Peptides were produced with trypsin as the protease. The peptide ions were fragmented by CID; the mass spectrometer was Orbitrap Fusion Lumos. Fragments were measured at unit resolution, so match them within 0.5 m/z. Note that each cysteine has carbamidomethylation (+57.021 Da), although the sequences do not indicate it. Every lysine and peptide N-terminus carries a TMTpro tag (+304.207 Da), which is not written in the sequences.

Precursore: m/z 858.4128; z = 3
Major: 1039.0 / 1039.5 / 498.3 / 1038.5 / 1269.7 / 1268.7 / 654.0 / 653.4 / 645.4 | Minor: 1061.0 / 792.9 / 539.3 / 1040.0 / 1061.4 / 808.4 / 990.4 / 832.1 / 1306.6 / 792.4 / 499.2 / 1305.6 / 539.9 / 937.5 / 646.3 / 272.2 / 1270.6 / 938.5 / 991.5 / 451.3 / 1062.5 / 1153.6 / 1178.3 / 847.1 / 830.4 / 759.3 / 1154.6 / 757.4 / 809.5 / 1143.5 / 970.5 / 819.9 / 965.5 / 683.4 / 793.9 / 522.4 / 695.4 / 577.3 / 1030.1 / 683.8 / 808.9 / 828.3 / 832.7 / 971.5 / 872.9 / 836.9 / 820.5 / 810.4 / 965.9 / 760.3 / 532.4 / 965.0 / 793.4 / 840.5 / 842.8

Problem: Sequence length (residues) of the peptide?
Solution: Number of residues: 19.

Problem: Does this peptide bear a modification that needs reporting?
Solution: No modification to report.

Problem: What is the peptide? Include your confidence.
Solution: VQYLEDTDPFACANFPEPR 99%

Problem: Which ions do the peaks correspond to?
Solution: y2 = 272.2; y4 = 498.3; y5 = 645.4; y6 = 759.3; y7 = 830.4; y8 = 990.4; y9 = 1061.4; y11 = 1305.6; y11^2+ = 653.4; b2 = 532.4; b3 = 695.4; b4 = 808.4; b5 = 937.5; b7 = 1153.6; b8 = 1268.7; b9^2+ = 683.4; b11^2+ = 792.4; b14^2+ = 965.0; b15^2+ = 1038.5; y4 13C = 499.2; y5 13C = 646.3; y6 13C = 760.3; y8 13C = 991.5; y9 13C = 1062.5; b7 13C = 1154.6

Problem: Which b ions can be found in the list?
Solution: b2, b3, b4, b5, b7, b8, b9, b11, b14 and b15.

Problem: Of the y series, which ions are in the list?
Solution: y2, y4, y5, y6, y7, y8, y9 and y11.

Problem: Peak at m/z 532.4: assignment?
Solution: At m/z 532.4: b2, corresponding to the first 2 residues (VQ), charge 1+.